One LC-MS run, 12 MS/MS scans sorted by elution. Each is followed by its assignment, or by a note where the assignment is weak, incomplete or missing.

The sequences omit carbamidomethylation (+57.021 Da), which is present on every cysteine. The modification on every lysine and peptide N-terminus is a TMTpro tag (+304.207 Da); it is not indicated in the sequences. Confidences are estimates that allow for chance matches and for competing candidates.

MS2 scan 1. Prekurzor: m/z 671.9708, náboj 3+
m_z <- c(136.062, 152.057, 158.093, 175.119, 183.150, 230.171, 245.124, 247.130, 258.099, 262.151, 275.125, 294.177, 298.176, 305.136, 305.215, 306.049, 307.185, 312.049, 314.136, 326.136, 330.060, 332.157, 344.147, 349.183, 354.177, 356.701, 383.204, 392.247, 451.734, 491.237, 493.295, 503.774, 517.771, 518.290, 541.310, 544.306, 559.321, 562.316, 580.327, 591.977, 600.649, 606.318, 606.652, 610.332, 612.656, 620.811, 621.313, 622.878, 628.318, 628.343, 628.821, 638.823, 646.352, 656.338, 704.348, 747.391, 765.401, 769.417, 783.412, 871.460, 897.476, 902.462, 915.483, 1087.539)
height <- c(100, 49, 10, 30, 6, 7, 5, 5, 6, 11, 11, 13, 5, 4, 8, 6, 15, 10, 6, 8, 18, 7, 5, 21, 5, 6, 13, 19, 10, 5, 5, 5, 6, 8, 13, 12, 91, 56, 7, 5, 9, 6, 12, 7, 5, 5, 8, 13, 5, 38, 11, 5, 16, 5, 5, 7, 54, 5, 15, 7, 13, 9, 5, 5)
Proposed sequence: SGNS[+79.9663]IS[+79.9663]THHGADPIR picked at isotope +1
Certainty: 35%
Competing matches: SGNS[+79.9663]IST[+79.9663]HHGADPIR picked at isotope +1 - 20%; SGNSIS[+79.9663]T[+79.9663]HHGADPIR picked at isotope +1 - 10%; anything else - 35%
The fragments leave the site open.
Peak identities for the first candidate: y1 175.119, y6 628.343, y7 765.401, y7(2+) 383.204, y8 902.462, y8(2+) 451.734, b1 392.247, y1-17 158.093, y6-18 610.332, y7-18 747.391, tag ion 305.215

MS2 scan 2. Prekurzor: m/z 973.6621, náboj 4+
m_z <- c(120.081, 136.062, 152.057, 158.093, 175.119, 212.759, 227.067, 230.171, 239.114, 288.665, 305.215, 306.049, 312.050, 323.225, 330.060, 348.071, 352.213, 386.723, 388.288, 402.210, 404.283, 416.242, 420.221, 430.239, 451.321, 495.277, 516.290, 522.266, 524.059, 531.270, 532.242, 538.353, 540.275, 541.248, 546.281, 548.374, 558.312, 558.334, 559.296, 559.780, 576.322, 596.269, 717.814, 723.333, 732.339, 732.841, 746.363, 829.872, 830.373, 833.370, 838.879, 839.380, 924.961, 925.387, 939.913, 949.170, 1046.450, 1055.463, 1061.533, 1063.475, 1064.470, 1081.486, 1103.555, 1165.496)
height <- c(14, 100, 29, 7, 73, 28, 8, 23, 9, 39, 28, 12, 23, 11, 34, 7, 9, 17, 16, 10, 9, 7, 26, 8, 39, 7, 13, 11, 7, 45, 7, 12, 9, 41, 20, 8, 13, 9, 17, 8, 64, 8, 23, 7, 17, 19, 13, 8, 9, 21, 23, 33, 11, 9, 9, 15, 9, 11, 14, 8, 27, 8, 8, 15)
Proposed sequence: RNAGS[+79.9663]SSDGTEDSDFSTDLEHTDSSESDGTSRR picked at isotope +2
Certainty: 75%
Competing matches: RNAGSS[+79.9663]SDGTEDSDFSTDLEHTDSSESDGTSRR picked at isotope +2 - 10%
The fragments leave the site open.
Peak identities for the first candidate: y1 175.119, y5 576.322, y5(2+) 288.665, y10 1081.486, y10(2+) 541.248, y13(2+) 717.814, y15(2+) 838.879, b4(2+) 352.213, y1-17 158.093, y5-18 558.312, y5-17 559.296, y10-18 1063.475, y10-17 1064.470, y10-18(2+) 532.242, y15-18(2+) 829.872, y19-17(2+) 1055.463, b2-17 558.334, b5-98(2+) 386.723, b6-98(2+) 430.239, b8-98 1061.533, b8-98(2+) 531.270, b9-98(2+) 559.780, b12-98(2+) 732.339, b14-98(2+) 833.370, int HT 239.114, int GTSR 402.210, immonium F 120.081, tag ion 305.215, b12-98(2+) isotope 732.841, y15-18(2+) isotope 830.373, y15(2+) isotope 839.380

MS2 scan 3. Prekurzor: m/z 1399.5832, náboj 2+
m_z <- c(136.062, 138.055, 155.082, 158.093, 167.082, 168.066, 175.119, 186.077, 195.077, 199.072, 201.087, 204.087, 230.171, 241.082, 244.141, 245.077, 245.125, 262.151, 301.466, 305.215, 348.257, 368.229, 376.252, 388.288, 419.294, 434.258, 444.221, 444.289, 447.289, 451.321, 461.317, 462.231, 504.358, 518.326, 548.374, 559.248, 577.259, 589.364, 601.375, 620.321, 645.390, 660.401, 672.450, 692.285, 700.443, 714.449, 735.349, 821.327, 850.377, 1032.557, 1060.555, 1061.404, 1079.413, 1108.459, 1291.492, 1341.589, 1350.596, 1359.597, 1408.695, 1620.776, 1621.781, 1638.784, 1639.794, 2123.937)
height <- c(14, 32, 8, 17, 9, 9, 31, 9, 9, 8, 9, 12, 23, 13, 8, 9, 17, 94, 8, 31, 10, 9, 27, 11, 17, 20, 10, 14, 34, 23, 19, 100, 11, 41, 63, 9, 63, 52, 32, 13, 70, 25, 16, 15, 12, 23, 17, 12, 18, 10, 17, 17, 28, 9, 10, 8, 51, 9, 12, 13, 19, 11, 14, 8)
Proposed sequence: RAS[+79.9663]VCAEAYNPDEEEDDAESR picked at isotope +1
Certainty: 99%
Elemental formula: C103[13C]7H171N30[15N]2O49PS
Monoisotopic mass: 2796.1507 Da
Peak identities: y1 175.119, y2 262.151, y4 462.231, y5 577.259, y6 692.285, y7 821.327, y9 1079.413, y11 1291.492, b1 461.317, y1-17 158.093, y2-18 244.141, y2-17 245.125, y4-18 444.221, y5-18 559.248, y9-18 1061.404, b3-98 601.375, b4-98 700.443, b7-98 1060.555, b10-98 1408.695, b12-98 1620.776, a2 504.358, tag ion 305.215, b12-98 isotope 1621.781

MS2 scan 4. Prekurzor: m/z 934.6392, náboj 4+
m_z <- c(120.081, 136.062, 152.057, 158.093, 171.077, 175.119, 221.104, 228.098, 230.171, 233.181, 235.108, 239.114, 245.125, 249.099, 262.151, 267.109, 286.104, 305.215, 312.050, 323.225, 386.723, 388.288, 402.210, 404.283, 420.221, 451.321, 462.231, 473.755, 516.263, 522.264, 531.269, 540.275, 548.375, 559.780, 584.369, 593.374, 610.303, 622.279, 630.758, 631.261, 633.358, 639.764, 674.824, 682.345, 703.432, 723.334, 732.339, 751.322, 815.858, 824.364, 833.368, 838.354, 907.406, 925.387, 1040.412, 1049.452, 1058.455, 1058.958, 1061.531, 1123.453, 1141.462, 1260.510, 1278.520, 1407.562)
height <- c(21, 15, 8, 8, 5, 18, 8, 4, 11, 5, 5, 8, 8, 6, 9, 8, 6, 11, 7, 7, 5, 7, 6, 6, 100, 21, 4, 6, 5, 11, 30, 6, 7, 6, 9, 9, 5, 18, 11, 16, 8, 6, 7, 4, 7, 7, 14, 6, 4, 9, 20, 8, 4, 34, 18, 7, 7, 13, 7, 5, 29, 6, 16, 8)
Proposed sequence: RNAGS[+79.9663]SSDGTEDSDFSTDLEHTDSSESDGTSR picked at isotope +2
Certainty: 80%
Competing matches: RNAGSSS[+79.9663]DGTEDSDFSTDLEHTDSSESDGTSR picked at isotope +2 - 10%; RNAGSS[+79.9663]SDGTEDSDFSTDLEHTDSSESDGTSR picked at isotope +2 - 5%
The fragments leave the site open.
Peak identities for the first candidate: y1 175.119, y2 262.151, y4 420.221, y6 622.279, y7 751.322, y8 838.354, y9 925.387, y10 1040.412, y11 1141.462, y12 1278.520, y12(2+) 639.764, y13 1407.562, y1-17 158.093, y2-17 245.125, y4-18 402.210, y11-18 1123.453, y12-18 1260.510, y12-18(2+) 630.758, b5-98(2+) 386.723, b7-98(2+) 473.755, b8-98 1061.531, b8-98(2+) 531.269, b9-98(2+) 559.780, b10-98(2+) 610.303, b11-98(2+) 674.824, b12-98(2+) 732.339, b14-98(2+) 833.368, b18-98(2+) 1058.455, int HT-18 221.104, int FS 235.108, int HT 239.114, int EH-18 249.099, int EH 267.109, immonium F 120.081, tag ion 305.215, y12-18(2+) isotope 631.261, b18-98(2+) isotope 1058.958

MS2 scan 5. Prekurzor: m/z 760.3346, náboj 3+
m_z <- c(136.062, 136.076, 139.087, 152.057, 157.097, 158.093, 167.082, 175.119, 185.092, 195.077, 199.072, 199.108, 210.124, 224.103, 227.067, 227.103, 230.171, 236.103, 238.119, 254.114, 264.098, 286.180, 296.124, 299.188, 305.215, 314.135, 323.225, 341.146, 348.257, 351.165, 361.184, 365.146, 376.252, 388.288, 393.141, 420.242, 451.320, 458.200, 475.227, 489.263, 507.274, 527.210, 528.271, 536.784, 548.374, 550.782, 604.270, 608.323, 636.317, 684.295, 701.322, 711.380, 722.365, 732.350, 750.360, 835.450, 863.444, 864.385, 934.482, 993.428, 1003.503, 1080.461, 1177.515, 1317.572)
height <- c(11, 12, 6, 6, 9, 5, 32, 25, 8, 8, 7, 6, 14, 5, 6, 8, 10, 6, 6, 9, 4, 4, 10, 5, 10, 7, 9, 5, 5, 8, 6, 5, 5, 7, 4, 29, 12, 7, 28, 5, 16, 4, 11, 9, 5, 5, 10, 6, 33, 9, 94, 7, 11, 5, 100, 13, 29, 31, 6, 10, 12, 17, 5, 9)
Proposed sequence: DSEDLAS[+79.9663]PSEYPENGER
Certainty: 90%
Elemental formula: C85[13C]7H141N22[15N]2O41P
Monoisotopic mass: 2277.9599 Da
Peak identities: y1 175.119, y3 361.184, y4 475.227, y4(2+) 238.119, y5 604.270, y6 701.322, y6(2+) 351.165, y7 864.385, y8 993.428, y9 1080.461, y10 1177.515, b1 420.242, b2 507.274, b3 636.317, y1-17 158.093, y4-17 458.200, y6-17 684.295, y12-98 1317.572, b2-18 489.263, a3 608.323, int PS-28 157.097, int PS-18 167.082, int PS 185.092, int PE-28 199.108, int PE 227.103, int PSE-18 296.124, int PSE 314.135, int PEN 341.146, int PENGE 527.210, immonium Y 136.076, tag ion 305.215

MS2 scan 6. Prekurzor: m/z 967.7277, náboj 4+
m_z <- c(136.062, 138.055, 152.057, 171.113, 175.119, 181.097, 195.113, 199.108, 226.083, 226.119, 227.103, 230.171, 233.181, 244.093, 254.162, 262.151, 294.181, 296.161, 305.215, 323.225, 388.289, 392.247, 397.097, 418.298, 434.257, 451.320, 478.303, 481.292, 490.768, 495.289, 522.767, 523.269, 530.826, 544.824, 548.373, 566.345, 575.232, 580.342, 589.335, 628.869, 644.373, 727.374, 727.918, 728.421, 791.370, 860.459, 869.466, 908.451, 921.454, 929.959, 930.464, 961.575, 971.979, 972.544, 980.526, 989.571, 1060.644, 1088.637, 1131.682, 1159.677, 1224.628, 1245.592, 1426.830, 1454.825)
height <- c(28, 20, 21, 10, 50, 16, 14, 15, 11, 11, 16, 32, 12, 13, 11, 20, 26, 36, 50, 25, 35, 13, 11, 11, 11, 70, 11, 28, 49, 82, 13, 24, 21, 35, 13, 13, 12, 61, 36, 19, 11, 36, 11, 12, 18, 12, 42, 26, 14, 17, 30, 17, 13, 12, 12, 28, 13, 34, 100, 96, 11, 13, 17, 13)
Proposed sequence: LRGTQEVAPPTPLT[+79.9663]PTSHTANTS[+79.9663]PRPVSGM[+15.9949]ER picked at isotope +2
Certainty: 30%
Competing matches: LRGTQEVAPPTPLTPTS[+79.9663]HTANTS[+79.9663]PRPVSGM[+15.9949]ER picked at isotope +2 - 15%; LRGTQEVAPPTPLTPTSHT[+79.9663]ANTS[+79.9663]PRPVSGM[+15.9949]ER picked at isotope +2 - 10%; LRGTQEVAPPTPLTPT[+79.9663]SHTANTS[+79.9663]PRPVSGM[+15.9949]ER picked at isotope +2 - 10%; anything else - 35%
The fragments leave the site open.
Peak identities for the first candidate: y1 175.119, y7 791.370, y9(2+) 522.767, b1 418.298, b6 989.571, b6(2+) 495.289, b7 1088.637, b7(2+) 544.824, b8 1159.677, b8(2+) 580.342, b9(2+) 628.869, b11 1454.825, b11(2+) 727.918, y7-64 727.374, y9-64 980.526, y9-64(2+) 490.768, b6-17 972.544, a6 961.575, a7 1060.644, a8 1131.682, a11 1426.830, int PPT 296.161, tag ion 305.215, y9(2+) isotope 523.269, b11(2+) isotope 728.421

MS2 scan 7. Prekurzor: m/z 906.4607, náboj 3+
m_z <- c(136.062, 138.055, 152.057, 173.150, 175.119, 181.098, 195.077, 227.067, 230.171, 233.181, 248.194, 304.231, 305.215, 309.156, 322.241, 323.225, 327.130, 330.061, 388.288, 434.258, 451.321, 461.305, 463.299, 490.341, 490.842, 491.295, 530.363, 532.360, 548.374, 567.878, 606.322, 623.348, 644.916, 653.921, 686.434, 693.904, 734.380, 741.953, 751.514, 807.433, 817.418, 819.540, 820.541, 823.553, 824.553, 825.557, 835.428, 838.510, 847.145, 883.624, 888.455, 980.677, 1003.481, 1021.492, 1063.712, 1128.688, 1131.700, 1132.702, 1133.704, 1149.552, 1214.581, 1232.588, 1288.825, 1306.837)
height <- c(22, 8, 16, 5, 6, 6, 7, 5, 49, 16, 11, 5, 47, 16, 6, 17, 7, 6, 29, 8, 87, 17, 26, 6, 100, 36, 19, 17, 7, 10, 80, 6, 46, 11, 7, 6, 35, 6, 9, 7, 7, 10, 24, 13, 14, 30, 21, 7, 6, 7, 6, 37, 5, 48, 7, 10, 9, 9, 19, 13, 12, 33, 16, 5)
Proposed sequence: WDQTADQT[+79.9663]PGAT[+79.9663]PKK picked at isotope +1
Certainty: 99%
Elemental formula: C95[13C]21H187N23[15N]6O40P2
Monoisotopic mass: 2715.3492 Da
Peak identities: y1 451.321, y2 883.624, y3 980.677, y3(2+) 490.842, y7(2+) 693.904, b1 491.295, b2 606.322, b3 734.380, b4 835.428, b6 1021.492, b7 1149.552, y4-98 1063.712, y4-98(2+) 532.360, y5-98(2+) 567.878, y7-98 1288.825, y7-98(2+) 644.916, b4-18 817.418, b5-18 888.455, b6-18 1003.481, b8-98 1232.588, a1 463.299, a4 807.433, int PK 530.363, tag ion 305.215

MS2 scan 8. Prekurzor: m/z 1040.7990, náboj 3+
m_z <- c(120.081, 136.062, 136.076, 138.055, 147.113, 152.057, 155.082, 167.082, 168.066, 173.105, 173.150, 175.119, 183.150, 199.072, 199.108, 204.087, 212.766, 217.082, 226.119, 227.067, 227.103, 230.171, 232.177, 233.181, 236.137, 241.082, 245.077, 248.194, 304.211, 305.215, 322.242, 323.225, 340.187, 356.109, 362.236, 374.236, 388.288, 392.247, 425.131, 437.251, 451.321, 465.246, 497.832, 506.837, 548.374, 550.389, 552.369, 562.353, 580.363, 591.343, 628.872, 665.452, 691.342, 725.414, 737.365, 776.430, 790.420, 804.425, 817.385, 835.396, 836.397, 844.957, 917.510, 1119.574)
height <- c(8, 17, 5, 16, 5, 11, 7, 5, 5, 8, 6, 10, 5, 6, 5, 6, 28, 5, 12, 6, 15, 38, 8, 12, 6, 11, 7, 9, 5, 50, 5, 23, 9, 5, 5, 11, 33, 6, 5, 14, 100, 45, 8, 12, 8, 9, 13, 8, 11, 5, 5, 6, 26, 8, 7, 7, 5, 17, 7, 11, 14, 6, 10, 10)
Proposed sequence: CPEILSDES[+79.9663]S[+79.9663]S[+79.9663]DEDEKK
Certainty: 60%
Competing matches: CPEILS[+79.9663]DES[+79.9663]S[+79.9663]SDEDEKK - 10%; CPEILS[+79.9663]DES[+79.9663]SS[+79.9663]DEDEKK - 10%; CPEILS[+79.9663]DESS[+79.9663]S[+79.9663]DEDEKK - 10%
The fragments leave the site open.
Peak identities for the first candidate: y1 451.321, y3(2+) 506.837, y5(2+) 628.872, b1 465.246, b3 691.342, b4 804.425, b5 917.510, b7 1119.574, y3-18(2+) 497.832, a1 437.251, a4 776.430, int PEI 340.187, tag ion 305.215

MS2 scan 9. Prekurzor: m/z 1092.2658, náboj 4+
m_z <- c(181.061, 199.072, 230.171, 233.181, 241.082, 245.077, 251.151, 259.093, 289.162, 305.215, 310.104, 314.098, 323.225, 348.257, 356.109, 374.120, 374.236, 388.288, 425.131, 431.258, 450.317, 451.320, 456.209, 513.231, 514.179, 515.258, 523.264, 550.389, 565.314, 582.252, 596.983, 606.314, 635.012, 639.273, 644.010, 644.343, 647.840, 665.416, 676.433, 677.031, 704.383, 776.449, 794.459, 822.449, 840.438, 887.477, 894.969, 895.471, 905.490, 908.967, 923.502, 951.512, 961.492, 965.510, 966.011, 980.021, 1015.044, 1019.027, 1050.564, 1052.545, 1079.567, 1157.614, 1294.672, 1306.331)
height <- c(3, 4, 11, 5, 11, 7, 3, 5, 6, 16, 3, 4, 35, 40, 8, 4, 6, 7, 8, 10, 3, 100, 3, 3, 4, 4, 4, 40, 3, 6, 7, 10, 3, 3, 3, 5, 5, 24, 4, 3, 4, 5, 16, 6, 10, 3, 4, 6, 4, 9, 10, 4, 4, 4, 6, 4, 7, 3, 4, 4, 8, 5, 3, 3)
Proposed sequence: KS[+79.9663]PSS[+79.9663]ES[+79.9663]EAENVDAQPQSTVRPEEIPPIPENR
Certainty: 25%
Competing matches: KS[+79.9663]PS[+79.9663]SES[+79.9663]EAENVDAQPQSTVRPEEIPPIPENR - 15%; KS[+79.9663]PS[+79.9663]S[+79.9663]ESEAENVDAQPQSTVRPEEIPPIPENR - 5%; KSPS[+79.9663]S[+79.9663]ES[+79.9663]EAENVDAQPQSTVRPEEIPPIPENR - 5%; anything else - 50%
The fragments leave the site open.
Peak identities for the first candidate: y2 289.162, y4 515.258, y7 822.449, y17(2+) 980.021, y19(2+) 1079.567, b5-98 1157.614, tag ion 305.215

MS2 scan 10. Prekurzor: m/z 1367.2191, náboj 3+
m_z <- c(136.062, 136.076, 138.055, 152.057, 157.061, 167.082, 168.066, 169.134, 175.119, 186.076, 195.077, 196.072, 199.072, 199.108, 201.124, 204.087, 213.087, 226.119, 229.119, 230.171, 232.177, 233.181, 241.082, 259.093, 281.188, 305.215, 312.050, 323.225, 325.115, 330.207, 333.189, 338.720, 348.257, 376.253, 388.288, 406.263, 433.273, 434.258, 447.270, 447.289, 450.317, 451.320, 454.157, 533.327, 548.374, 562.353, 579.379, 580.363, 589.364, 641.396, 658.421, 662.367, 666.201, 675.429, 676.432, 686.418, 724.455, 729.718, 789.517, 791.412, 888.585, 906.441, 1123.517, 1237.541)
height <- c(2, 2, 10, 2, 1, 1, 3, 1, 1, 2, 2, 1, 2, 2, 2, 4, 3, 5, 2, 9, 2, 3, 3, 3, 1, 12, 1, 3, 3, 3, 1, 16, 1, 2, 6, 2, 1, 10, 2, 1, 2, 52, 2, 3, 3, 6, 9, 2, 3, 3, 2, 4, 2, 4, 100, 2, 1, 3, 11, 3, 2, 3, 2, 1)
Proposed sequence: EVEEDSEDEEM[+15.9949]SEDEDDS[+79.9663]S[+79.9663]GEEEVVIPQK picked at isotope +2
Certainty: 25%
Competing matches: EVEEDSEDEEM[+15.9949]S[+79.9663]EDEDDS[+79.9663]SGEEEVVIPQK picked at isotope +2 - 25%; EVEEDSEDEEM[+15.9949]S[+79.9663]EDEDDSS[+79.9663]GEEEVVIPQK picked at isotope +2 - 25%; EVEEDS[+79.9663]EDEEM[+15.9949]SEDEDDS[+79.9663]SGEEEVVIPQK picked at isotope +2 - 5%; anything else - 20%
The fragments leave the site open.
Peak identities for the first candidate: y1 451.320, y2 579.379, y3 676.432, y3(2+) 338.720, y4 789.517, y5 888.585, b1 434.258, b2 533.327, b3 662.367, b4 791.412, b5 906.441, b8 1237.541, y2-17 562.353, y3-18 658.421, y3-17(2+) 330.207, a1 406.263, int VE-28 201.124, int PQ 226.119, int VE 229.119, int EE-18 241.082, int EE 259.093, tag ion 305.215

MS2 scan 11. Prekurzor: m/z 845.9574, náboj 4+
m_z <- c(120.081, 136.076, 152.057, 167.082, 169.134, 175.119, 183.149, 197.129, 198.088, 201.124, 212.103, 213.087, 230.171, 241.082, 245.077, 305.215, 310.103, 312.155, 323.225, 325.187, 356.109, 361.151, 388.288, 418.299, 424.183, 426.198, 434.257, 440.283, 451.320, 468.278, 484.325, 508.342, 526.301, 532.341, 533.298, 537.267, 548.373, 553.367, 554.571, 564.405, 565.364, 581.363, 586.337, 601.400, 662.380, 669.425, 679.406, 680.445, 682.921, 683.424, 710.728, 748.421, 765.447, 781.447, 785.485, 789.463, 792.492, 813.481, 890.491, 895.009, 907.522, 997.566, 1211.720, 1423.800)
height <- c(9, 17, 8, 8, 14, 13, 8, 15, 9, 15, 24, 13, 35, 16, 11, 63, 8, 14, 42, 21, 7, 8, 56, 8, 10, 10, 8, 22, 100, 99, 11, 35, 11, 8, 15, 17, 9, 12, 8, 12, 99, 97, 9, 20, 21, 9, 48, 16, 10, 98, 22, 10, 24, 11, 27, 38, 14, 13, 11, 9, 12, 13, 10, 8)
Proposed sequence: YLPSPAKPDPNLY[+79.9663]N[+0.9840]TLDLNGGK
Certainty: 50%
Competing matches: YLPSPAKPDPNLY[+79.9663]NTLDLNGGK picked at isotope +1 - 20%; YLPSPAKPDPNLYNT[+79.9663]LDLNGGK picked at isotope +1 - 10%; YLPSPAKPDPN[+0.9840]LY[+79.9663]NTLDLNGGK - 5%
Peak identities for the first candidate: y1 451.320, y2 508.342, y3 565.364, y4 679.406, y5 792.492, y6 907.522, b1 468.278, b2 581.363, b4 765.447, b7(2+) 683.424, b9(2+) 789.463, b11(2+) 895.009, y4-17 662.380, y6-17 890.491, a1 440.283, a2 553.367, int PN 212.103, int PD 213.087, int PNL 325.187, int PDPN 424.183, int PDPNL 537.267, int PAK 601.400, int PSPAK 785.485, int PAKPD 813.481, immonium Y 136.076, tag ion 305.215

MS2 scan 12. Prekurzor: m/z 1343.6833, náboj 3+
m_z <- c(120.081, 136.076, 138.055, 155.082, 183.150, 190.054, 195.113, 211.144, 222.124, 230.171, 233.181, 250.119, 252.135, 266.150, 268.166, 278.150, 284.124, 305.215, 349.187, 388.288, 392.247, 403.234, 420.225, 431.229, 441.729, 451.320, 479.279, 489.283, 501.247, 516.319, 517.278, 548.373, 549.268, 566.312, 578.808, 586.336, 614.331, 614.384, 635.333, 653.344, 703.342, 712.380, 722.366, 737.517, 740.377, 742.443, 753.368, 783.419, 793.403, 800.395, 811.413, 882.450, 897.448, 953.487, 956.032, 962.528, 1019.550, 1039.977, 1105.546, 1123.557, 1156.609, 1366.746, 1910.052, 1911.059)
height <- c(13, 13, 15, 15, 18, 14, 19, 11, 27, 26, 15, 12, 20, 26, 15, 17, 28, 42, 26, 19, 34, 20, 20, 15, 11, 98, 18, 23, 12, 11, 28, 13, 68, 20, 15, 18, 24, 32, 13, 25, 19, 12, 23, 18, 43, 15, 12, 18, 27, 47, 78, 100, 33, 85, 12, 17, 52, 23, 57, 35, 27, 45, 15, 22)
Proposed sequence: SSSSSAAAST[+79.9663]PPPGPPAPADPLGYLPLHGGYQYK picked at isotope +2
Certainty: 70%
Competing matches: SSSSSAAAS[+79.9663]TPPPGPPAPADPLGYLPLHGGYQYK picked at isotope +2 - 25%
The fragments leave the site open.
Peak identities for the first candidate: y1 451.320, y2 614.384, y3 742.443, y5 962.528, y6 1019.550, y7 1156.609, y7(2+) 578.808, y9 1366.746, y14 1910.052, b1 392.247, b2 479.279, b3 566.312, b4 653.344, b5 740.377, b6 811.413, b7 882.450, b8 953.487, b4-18 635.333, b5-18 722.366, b6-18 793.403, b10-98 1123.557, a5 712.380, a6 783.419, int PG 155.082, int PL-28 183.150, int PP 195.113, int PL 211.144, int PPG 252.135, int PPA 266.150, int PLG 268.166, int PAD 284.124, int PPPG 349.187, int PGPPA 420.225, int PLGY 431.229, int PPGPPA 517.278, int PPAPAD 549.268, immonium Y 136.076, tag ion 305.215, y14 isotope 1911.059

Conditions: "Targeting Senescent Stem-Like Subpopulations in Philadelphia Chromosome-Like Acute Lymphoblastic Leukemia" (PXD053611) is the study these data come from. Derived from Mus musculus. The study looks for mechanisms of therapeutic escape in CRLF2-rearranged Ph-like acute lymphoblastic leukemia patient-derived xenografts treated in vivo with the JAK inhibitor ruxolitinib. Leukemia cells harvested at five treatment timepoints from two xenograft models were combined in one TMT16 phosphoproteomics pool. The pool was fractionated, and each run is one fraction. Sample conditions: run type: fraction series; material: leukemia cells from xenograft; health: CRLF2-rearranged Ph-like B-cell acute lymphoblastic leukemia; treatment: ruxolitinib in vivo; extract: TiO2 phosphopeptide enrichment; mixed channels: ruxolitinib 0, 3, 7, 28, 56 days in two xenograft models; fraction: 4. Proteolytic enzyme: trypsin. The instrument in this experiment was Q Exactive HF; ions were fragmented by HCD.